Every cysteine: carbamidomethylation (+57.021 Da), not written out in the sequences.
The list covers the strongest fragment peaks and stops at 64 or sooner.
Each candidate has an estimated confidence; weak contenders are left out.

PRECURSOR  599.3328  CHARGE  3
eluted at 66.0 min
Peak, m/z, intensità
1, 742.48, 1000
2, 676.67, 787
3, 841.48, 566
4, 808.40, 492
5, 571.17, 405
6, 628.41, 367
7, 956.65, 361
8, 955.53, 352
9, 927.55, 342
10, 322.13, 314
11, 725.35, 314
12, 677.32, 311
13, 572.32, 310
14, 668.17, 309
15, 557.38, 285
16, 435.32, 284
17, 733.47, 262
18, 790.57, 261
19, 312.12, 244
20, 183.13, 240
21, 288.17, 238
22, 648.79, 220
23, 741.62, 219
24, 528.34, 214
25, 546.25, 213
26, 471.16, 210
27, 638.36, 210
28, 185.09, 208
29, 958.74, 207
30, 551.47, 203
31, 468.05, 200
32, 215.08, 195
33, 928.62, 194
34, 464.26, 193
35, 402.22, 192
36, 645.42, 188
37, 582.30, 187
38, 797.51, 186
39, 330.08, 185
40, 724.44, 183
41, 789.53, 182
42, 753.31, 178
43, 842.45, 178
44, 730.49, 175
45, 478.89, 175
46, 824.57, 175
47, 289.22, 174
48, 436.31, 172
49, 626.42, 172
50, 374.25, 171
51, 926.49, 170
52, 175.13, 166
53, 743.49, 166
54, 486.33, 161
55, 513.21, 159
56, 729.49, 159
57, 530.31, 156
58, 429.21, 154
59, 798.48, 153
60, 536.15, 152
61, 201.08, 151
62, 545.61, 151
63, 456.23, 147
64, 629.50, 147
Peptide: IAHIPLYFVNAQFPR(+10), 99%
Mods: a heavy SILAC label on R15
Chemical formula: C81[13C]6H128N18[15N]4O19
Precursor error: -2.4 ppm
Intensity explained: 33%
Bonds covered: 9 of 14
Observed mass: 1794.977 Da
Fragment assignments:
185.09	y1 or b2
322.13	b3
429.21	y3
435.32	b4
557.38	y4
628.41	y5
629.50	y5+i
645.42	b6
724.44	y6-H2O
725.35	y6-NH3
742.48	y6
743.49	y6+i
808.40	b7
841.48	y7
842.45	y7+i
955.53	b8

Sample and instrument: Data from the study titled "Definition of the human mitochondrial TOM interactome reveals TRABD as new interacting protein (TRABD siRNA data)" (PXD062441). The sample analysed here came from Homo sapiens. Experimental condition: strain: HEK293 Flp-In T-REx; material: whole cell lysate; medium: SILAC DMEM high glucose with 10% dialyzed FBS; time: 72 h after siRNA transfection; silac mix: TRABD siRNA versus non-targeting siRNA. enzyme=trypsin. Acquisition: HCD on Orbitrap Ascend. Fragments were measured at unit resolution, so match them within 0.5 m/z.